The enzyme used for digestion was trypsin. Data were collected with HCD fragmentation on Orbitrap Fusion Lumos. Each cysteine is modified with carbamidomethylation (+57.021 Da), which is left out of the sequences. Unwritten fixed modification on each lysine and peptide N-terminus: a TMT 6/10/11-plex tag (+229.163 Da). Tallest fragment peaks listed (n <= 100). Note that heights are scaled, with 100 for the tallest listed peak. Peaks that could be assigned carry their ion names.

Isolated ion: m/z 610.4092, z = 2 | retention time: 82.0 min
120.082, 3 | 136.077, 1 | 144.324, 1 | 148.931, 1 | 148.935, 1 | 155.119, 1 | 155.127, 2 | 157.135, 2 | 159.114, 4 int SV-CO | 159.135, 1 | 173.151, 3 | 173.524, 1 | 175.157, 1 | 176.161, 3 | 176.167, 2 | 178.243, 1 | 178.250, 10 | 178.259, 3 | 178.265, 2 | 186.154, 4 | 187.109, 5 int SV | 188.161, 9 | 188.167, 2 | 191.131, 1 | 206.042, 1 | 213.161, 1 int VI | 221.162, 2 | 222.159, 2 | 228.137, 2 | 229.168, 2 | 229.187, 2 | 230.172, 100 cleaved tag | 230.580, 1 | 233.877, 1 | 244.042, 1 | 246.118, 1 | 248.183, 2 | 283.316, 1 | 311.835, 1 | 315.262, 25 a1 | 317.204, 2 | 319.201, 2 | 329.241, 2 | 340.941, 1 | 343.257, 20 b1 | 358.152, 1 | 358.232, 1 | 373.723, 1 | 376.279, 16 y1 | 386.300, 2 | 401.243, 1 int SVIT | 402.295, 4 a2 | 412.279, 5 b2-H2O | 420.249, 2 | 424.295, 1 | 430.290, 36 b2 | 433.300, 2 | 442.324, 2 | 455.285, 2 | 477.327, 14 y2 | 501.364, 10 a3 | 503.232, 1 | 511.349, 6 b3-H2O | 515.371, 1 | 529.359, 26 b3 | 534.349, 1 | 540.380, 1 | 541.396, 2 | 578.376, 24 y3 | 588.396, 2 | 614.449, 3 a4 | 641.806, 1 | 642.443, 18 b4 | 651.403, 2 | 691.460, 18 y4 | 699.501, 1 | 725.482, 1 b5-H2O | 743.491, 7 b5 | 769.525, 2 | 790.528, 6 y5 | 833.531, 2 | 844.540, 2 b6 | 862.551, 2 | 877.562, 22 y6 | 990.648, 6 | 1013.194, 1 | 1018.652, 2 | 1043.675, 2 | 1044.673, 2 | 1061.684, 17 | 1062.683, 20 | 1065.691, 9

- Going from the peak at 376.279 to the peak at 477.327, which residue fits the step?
  The gap amounts to 101.048; the matching residue is threonine (T) at residue mass 101.048.

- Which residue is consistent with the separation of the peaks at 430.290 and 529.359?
  They sit 99.069 apart, and that matches valine (V) (residue mass 99.068).

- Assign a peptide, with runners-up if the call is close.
  1) ISVITTK (very strong)

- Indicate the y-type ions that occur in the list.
  y1, y2, y3, y4, y5 and y6.